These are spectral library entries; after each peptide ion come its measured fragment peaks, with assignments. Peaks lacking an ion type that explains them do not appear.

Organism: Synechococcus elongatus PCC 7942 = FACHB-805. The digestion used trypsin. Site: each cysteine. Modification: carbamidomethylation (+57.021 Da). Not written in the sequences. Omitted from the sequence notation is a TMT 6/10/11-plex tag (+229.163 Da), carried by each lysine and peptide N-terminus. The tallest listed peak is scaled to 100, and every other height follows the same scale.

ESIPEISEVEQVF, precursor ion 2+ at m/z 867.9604
120.081 46 immonium F
230.171 91 whole tag
359.213 15 b1
446.245 34 b2
531.334 24 a3
559.329 100 b3
785.424 85 b5
898.509 25 b6
1114.582 30 b8
Probability correct: 99%